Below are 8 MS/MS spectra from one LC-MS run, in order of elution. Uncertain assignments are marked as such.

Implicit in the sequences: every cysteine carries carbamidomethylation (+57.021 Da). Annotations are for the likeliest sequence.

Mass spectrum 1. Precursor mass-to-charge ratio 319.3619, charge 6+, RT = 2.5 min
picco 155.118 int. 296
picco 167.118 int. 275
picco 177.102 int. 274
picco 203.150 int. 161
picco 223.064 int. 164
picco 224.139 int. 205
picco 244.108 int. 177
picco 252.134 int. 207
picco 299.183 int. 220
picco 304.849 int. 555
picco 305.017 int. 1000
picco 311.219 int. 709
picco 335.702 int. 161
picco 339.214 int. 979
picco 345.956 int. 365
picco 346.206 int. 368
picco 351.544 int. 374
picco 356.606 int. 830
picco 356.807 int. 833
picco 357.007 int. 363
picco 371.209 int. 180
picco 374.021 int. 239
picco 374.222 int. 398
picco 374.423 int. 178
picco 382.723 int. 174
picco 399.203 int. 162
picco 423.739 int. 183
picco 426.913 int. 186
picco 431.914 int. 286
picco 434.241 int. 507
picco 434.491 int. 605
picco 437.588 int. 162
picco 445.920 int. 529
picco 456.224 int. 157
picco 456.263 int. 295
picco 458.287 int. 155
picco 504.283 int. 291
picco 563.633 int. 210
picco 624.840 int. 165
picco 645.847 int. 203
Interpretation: unidentified

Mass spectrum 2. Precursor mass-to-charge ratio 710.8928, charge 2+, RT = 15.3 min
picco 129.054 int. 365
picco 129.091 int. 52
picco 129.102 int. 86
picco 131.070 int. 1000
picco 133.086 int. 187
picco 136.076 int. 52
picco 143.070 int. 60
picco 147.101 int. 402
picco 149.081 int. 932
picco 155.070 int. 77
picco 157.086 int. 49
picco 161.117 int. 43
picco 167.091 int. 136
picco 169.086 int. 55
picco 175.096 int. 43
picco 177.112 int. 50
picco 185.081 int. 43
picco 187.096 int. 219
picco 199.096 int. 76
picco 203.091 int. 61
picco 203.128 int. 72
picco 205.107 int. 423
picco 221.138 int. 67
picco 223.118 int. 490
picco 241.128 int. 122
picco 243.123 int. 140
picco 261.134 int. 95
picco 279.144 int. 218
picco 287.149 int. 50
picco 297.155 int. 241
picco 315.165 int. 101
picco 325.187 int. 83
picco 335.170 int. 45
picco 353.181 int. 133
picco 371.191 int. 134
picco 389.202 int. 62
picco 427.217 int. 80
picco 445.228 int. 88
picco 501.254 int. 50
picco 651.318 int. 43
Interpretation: no confident match

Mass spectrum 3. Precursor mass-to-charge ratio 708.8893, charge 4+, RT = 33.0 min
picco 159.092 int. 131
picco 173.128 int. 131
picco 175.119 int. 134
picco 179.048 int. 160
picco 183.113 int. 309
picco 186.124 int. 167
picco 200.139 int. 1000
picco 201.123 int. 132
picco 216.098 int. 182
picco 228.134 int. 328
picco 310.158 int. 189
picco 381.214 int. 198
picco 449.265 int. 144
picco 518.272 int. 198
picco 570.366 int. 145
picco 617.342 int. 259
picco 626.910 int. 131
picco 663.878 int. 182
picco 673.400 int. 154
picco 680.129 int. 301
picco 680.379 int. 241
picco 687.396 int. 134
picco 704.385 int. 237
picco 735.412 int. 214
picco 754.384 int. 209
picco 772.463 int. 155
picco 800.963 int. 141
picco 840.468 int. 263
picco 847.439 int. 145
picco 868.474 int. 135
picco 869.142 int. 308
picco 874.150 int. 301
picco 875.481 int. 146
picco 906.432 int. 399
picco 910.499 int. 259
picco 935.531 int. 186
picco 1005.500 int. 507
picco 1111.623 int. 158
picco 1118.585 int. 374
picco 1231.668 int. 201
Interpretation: no reliable match

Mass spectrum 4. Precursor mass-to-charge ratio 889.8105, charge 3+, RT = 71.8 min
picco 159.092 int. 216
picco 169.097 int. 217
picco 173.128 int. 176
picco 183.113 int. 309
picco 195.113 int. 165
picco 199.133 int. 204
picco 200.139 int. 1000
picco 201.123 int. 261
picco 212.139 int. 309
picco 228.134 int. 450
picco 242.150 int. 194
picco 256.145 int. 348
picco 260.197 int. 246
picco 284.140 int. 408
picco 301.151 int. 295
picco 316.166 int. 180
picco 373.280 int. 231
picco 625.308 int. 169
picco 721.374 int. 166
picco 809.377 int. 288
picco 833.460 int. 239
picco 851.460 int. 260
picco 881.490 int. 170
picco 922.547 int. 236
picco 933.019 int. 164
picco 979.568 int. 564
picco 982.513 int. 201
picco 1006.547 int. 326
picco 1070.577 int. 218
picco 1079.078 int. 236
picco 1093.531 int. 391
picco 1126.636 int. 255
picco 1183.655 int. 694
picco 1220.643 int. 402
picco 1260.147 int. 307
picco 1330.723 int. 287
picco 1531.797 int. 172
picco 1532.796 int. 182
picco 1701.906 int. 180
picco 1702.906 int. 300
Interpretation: no peptide assigned

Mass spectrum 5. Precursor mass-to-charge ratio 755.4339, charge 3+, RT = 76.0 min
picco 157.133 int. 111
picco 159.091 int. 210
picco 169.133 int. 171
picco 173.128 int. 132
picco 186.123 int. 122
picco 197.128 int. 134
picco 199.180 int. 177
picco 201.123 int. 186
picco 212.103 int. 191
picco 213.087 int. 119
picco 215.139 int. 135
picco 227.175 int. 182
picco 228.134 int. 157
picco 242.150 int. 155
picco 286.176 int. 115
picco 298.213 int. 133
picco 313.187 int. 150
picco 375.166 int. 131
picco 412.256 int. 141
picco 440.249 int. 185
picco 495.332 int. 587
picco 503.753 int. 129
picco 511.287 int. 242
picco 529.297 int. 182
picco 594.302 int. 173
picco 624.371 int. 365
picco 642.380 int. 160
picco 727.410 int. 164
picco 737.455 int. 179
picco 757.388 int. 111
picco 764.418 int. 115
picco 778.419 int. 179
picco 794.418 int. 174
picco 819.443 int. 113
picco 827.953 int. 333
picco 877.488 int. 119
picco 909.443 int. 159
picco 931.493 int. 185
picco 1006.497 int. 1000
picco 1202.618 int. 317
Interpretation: no peptide assigned

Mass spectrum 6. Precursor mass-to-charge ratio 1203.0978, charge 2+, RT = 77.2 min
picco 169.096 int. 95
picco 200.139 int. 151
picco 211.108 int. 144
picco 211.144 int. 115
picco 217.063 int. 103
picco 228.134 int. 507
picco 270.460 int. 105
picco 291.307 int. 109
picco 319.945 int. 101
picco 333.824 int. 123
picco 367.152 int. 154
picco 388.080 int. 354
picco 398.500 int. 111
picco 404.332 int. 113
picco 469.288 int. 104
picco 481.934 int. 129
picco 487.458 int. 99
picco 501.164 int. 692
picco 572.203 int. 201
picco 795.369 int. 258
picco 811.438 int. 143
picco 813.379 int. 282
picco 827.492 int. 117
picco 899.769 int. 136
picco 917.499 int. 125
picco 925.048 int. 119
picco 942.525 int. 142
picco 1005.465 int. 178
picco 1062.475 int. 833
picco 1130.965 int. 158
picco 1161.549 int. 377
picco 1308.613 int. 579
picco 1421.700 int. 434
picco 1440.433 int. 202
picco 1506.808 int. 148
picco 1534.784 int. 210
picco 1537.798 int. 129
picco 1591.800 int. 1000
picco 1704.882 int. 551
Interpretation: not identified

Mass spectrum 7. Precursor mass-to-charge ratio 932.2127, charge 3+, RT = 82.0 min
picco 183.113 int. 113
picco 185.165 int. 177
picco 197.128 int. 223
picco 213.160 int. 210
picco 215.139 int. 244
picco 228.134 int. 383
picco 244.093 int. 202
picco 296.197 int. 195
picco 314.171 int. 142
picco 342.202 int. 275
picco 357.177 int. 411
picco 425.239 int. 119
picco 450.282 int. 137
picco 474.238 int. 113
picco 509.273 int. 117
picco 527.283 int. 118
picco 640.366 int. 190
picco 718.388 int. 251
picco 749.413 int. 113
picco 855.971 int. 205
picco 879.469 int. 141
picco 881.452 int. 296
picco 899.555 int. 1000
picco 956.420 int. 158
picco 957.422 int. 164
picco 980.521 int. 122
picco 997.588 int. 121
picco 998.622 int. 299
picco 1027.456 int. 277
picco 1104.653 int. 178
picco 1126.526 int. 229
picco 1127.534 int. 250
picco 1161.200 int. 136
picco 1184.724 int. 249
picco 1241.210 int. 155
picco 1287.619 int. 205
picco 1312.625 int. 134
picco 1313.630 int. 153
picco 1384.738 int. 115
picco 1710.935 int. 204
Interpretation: not identified
Part of the spectrum fits: INELTTANVSLVSIKSKLEQELSVVASDYEEVSK (4+, m/z 931.49): b(2) 228.134, b(3) 357.177, y(8) 956.420, y(9) 1027.456, y(10) 1126.526, y(12) 1312.625

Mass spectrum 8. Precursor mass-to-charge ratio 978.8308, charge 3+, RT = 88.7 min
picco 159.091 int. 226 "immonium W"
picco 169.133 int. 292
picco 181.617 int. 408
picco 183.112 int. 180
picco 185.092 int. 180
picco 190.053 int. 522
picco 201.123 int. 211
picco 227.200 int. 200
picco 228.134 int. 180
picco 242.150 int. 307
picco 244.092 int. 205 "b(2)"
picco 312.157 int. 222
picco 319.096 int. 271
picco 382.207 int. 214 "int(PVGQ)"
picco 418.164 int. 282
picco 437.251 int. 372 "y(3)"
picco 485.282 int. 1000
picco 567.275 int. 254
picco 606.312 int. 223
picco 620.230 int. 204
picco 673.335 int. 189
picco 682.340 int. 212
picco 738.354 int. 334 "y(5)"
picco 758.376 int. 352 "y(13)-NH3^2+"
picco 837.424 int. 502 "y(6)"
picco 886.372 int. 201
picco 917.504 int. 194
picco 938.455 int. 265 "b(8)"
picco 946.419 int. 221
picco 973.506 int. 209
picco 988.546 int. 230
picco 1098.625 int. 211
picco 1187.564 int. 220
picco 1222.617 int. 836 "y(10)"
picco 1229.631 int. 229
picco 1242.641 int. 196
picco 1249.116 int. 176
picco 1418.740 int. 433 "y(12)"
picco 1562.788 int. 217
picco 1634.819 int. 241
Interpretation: QDYFTLLGYISTNPVGQSLVWDYVR 90%
Matched intensity: 32% | Bond coverage: 7 of 24

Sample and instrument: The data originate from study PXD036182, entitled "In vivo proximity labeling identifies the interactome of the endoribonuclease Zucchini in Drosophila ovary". Sample: Drosophila melanogaster. Recorded for this sample: material: ovary; genotype: transgenic Zucchini-TurboID; treatment: bait: Zucchini-TurboID; extract: streptavidin-enriched biotinylated peptides. Protein cleavage by trypsin. Fragmentation by HCD; spectra measured on Orbitrap Eclipse.